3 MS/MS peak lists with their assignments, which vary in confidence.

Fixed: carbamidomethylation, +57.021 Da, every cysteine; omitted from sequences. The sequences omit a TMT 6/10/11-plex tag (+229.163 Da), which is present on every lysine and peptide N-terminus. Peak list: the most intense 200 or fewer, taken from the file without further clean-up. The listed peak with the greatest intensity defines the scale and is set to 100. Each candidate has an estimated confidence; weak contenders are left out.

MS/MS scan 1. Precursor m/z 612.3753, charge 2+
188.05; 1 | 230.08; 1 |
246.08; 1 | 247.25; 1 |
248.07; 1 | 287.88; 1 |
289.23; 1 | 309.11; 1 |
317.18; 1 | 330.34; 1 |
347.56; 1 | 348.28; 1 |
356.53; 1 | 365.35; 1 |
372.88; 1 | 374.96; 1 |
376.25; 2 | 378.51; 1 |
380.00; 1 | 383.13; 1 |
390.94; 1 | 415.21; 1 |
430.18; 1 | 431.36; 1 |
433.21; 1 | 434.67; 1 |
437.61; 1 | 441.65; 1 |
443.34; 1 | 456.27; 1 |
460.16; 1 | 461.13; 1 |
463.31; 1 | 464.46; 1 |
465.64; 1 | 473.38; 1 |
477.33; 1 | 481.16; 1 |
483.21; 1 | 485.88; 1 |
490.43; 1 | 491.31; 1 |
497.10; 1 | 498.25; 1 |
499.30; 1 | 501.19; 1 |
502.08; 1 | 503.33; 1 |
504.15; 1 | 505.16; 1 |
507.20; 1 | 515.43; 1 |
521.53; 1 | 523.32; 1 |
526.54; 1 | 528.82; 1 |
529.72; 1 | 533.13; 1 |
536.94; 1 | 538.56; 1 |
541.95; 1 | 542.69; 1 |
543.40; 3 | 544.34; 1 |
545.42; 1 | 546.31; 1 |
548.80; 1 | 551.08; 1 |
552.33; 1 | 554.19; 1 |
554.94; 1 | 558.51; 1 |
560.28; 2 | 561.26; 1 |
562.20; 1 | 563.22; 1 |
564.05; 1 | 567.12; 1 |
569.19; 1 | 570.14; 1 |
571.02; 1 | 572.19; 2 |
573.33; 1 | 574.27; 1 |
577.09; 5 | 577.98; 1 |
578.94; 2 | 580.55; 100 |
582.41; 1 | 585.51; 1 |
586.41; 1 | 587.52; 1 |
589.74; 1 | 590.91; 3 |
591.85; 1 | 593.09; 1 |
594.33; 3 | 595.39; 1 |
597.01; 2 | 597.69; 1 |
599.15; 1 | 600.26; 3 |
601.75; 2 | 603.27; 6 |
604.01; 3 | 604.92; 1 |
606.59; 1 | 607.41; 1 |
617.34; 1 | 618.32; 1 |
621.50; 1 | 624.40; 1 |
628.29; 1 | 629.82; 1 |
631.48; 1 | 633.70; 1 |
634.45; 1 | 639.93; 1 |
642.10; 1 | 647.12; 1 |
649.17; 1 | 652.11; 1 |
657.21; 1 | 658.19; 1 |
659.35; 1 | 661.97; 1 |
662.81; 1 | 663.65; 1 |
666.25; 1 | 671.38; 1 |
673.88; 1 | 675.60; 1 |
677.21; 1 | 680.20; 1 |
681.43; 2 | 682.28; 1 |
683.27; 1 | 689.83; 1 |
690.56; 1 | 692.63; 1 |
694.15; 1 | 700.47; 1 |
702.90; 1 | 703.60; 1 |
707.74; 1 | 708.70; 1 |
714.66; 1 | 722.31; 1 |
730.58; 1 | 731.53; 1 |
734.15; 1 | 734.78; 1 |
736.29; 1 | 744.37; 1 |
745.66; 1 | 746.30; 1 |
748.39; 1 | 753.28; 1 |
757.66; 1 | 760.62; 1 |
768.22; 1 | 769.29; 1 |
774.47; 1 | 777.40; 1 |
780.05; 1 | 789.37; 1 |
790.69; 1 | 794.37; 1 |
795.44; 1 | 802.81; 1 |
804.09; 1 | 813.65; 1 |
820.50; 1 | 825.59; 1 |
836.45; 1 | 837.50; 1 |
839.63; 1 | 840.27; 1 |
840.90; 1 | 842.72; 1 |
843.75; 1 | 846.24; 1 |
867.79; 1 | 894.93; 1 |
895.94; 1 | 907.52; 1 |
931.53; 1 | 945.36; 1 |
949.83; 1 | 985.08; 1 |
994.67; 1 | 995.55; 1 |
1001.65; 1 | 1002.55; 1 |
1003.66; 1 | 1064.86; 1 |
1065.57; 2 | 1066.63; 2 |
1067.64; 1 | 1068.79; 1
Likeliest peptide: SLIGM(ox)TK
Match confidence: medium
Labelled peaks:
376.25 y1
543.40 b3
600.26 b4
603.27 precursor-H2O++
544.34 b3 M+1

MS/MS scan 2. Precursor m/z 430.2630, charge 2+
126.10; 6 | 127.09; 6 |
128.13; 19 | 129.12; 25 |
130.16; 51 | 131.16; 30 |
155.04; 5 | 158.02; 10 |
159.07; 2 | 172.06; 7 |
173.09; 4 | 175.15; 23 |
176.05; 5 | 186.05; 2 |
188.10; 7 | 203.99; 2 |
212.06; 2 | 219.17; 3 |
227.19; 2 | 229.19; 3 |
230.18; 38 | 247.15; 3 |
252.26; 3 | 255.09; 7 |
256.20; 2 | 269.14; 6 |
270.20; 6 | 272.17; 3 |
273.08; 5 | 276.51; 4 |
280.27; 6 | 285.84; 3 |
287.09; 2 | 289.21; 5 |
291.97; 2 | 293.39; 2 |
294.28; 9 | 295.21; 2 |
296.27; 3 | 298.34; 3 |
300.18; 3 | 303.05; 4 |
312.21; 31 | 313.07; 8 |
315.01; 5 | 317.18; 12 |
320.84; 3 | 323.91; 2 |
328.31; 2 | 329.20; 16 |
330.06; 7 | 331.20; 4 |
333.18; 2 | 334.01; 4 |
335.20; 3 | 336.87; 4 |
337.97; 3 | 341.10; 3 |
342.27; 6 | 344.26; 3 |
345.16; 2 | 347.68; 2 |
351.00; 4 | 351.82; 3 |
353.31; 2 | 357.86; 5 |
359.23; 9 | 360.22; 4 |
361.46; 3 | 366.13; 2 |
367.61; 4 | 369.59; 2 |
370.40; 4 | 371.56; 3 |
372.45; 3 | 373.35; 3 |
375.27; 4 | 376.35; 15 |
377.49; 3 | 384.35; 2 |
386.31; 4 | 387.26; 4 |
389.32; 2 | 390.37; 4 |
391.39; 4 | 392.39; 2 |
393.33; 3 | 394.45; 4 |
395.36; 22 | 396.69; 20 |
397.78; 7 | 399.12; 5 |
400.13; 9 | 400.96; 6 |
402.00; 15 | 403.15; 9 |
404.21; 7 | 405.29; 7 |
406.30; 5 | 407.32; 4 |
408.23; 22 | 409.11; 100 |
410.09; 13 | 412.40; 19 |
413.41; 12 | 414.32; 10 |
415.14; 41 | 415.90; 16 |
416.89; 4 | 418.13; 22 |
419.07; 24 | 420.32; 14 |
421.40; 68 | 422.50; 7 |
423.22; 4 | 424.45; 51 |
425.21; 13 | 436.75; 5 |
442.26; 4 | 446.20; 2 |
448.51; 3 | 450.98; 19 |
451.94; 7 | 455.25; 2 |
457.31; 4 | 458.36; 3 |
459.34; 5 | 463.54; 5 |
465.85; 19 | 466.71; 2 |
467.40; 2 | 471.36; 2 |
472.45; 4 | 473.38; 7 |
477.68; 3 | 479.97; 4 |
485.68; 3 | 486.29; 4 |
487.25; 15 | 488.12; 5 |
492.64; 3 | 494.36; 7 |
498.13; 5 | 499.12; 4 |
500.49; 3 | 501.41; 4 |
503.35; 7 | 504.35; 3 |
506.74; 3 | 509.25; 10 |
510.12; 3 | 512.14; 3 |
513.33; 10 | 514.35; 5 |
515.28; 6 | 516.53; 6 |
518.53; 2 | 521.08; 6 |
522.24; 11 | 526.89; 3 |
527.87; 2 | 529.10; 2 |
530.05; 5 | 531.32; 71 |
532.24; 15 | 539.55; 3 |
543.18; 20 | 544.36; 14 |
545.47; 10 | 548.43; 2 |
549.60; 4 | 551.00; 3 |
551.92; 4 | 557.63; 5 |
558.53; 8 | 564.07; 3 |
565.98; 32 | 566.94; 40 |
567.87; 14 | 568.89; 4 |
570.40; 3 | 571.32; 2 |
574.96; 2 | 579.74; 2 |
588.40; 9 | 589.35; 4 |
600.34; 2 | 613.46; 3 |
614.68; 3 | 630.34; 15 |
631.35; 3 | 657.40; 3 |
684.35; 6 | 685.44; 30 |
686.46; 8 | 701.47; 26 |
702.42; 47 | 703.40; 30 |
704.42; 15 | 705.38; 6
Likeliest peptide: no reliable match

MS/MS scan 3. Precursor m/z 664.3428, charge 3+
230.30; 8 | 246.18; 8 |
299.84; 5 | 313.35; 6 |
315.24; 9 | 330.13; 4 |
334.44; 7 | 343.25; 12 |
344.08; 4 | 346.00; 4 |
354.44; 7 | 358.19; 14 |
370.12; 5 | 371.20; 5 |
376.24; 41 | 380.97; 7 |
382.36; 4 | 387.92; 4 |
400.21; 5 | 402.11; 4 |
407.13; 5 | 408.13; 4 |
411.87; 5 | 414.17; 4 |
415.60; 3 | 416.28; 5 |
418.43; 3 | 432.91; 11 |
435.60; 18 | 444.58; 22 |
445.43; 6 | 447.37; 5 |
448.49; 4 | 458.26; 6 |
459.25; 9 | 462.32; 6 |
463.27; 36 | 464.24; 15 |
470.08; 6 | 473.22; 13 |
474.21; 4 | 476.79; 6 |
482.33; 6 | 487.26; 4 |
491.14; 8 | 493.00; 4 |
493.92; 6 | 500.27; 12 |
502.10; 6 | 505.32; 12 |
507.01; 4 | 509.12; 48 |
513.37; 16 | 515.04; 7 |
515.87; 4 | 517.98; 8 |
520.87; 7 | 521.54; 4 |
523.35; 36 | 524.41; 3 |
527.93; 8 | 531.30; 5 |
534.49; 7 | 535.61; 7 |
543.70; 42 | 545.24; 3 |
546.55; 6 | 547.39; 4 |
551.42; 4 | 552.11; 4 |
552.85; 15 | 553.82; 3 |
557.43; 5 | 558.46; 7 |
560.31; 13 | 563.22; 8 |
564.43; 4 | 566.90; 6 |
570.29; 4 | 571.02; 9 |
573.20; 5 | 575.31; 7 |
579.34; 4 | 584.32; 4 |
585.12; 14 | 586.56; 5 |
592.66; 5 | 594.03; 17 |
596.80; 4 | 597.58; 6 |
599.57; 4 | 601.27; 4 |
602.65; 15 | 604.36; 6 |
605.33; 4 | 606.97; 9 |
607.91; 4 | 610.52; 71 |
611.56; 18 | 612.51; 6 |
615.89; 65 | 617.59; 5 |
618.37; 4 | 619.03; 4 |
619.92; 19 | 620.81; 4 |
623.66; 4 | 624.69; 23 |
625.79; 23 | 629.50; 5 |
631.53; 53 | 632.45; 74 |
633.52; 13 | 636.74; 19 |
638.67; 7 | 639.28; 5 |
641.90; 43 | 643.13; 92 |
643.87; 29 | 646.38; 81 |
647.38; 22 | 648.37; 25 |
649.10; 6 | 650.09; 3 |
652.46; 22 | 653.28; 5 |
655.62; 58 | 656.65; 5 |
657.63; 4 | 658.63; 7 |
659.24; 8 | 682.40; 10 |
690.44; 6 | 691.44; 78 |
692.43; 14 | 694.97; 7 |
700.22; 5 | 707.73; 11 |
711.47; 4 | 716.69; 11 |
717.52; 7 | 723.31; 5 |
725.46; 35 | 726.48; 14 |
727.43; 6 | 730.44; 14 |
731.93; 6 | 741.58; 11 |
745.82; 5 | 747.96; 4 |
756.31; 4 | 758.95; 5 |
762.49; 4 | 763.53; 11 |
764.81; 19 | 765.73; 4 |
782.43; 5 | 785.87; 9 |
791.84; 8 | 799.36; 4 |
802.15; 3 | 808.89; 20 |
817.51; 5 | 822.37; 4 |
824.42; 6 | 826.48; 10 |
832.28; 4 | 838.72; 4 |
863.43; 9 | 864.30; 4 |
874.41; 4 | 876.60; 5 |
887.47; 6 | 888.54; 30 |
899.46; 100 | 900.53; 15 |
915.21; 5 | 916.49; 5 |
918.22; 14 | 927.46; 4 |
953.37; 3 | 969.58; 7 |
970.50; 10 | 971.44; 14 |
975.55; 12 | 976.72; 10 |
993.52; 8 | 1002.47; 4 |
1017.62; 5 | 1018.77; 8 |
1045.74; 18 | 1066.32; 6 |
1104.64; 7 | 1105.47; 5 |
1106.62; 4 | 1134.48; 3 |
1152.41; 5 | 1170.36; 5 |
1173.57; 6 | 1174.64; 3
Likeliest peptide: none found

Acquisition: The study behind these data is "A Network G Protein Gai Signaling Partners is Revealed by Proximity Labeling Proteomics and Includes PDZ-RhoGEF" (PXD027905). The biological material was derived from Homo sapiens. The study used BioID2 proximity labeling in intact cells to find proteins that selectively interact with the GTP-bound (active) form of Gαi1. Biotinylated proteins from cells expressing BioID2-tagged Gαi1 constructs, including a constitutively active mutant, were compared by TMT 10-plex quantitative proteomics. All conditions are multiplexed in one pooled, fractionated sample. Peptides were produced with trypsin as the protease. MS instrument: Orbitrap Fusion | fragmentation: CID. The fragment scans are low resolution (about ±0.5 m/z).